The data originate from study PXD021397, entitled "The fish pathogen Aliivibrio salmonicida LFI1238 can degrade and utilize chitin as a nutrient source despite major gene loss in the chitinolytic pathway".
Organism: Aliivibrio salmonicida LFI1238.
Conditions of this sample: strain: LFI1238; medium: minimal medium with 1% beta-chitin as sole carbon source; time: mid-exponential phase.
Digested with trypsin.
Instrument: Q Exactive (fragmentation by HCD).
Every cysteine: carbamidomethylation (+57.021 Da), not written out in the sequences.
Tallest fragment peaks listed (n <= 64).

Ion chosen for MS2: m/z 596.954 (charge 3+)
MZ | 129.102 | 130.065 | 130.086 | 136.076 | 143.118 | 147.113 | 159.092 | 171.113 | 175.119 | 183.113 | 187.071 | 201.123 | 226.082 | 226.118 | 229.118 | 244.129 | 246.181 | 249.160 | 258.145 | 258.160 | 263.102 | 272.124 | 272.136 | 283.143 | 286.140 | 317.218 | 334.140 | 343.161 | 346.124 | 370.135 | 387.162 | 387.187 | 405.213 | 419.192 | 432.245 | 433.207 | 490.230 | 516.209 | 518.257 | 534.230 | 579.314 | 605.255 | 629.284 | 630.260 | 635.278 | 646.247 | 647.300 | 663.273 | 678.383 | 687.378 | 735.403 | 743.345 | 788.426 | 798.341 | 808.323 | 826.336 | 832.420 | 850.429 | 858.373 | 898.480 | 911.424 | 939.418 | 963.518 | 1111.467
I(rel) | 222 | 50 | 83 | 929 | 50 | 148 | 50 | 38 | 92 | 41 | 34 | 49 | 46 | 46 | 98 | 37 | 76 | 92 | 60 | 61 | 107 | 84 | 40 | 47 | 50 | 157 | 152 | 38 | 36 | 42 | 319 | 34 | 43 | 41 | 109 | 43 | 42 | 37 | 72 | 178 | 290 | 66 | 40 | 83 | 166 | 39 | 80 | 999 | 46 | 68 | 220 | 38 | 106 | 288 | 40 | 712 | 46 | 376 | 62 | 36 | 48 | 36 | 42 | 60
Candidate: RDDFEYIDGVFDAVK (prob. 0.99)
Modified residues: none | Elemental formula: C81H117N19O27 | Intensity explained: 81% | Cleavages seen: 13 of 14 | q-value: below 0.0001 | From protein: D,D-heptose 1,7-bisphosphate phosphatase (gmhB, B6EHZ1) | Residues: 24-38 | Measured neutral mass: 1787.840 Da
Peak assignments: 147.113 [y1 +K] | 246.181 [y2 +V] | 317.218 [y3 +A] | 432.245 [y4 +D] | 579.314 [y5 +F] | 678.383 [y6 +V] | 735.403 [y7 +G] | 850.429 [y8 +D] | 963.518 [y9 +I] | 272.136 [b2 +RD] | 387.162 [b3 +D] | 534.230 [b4 +F] | 663.273 [b5 +E] | 826.336 [b6 +Y] | 939.418 [b7 +I] | 1111.467 [b9 +DG] | 129.102 [y1-H2O] | 130.086 [y1-NH3] | 832.420 [y8-H2O] | 370.135 [b3-NH3] | 646.247 [b5-NH3] | 808.323 [b6-H2O] | 635.278 [a5] | 798.341 [a6] | 911.424 [a7] | 143.118 [int. AV-CO] | 171.113 [int. AV] | 187.071 [int. DA] | 201.123 [int. ID-CO] | 229.118 [int. ID] | 263.102 [int. DF] | 272.124 [int. DGV] | 286.140 [int. IDG] | 334.140 [int. FDA] | 419.192 [int. DGVF] | 433.207 [int. VFDA] | 136.076 [immonium Y]